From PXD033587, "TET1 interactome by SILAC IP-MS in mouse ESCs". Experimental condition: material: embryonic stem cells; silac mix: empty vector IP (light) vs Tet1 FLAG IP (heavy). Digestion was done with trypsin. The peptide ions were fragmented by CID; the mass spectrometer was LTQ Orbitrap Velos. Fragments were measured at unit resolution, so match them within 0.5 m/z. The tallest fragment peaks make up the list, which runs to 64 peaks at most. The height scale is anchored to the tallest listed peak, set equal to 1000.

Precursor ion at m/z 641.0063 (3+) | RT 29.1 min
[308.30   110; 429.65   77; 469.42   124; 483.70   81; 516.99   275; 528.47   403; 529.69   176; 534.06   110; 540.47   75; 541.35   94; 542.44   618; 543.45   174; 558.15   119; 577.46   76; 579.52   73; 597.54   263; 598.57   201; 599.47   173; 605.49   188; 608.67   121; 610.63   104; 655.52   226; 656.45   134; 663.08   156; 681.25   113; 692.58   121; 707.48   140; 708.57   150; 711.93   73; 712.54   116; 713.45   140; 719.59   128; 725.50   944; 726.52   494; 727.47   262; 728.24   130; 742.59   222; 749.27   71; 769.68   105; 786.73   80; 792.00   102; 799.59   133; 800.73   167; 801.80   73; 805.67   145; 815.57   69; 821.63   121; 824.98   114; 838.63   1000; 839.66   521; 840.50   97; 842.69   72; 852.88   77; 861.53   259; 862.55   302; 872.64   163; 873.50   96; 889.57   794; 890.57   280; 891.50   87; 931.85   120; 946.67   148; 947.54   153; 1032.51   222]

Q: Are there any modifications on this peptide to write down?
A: Yes. To report: carbamidomethylation on H9.

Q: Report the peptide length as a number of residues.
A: 15 residues.

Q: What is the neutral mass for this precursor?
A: The m/z less the proton mass (1.00728), all multiplied by 3, is 1919.997 Da.

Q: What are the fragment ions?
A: {"469.42": "y3 or b4", "516.99": "y7++", "540.47": "b5", "542.44": "b9++", "579.52": "y4-H2O", "597.54": "y4", "655.52": "b6", "663.08": "b11++", "707.48": "y5-H2O", "725.50": "y5", "726.52": "y5 isotope", "742.59": "b7", "800.73": "b13++", "838.63": "y6", "839.66": "y6 isotope", "889.57": "b8", "890.57": "b8 isotope"}

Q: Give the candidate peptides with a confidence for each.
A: RAQLADSFH[+57.0215]LQQFFR [0.90]

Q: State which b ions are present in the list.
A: b5, b6, b7, b8, b9, b11 and b13.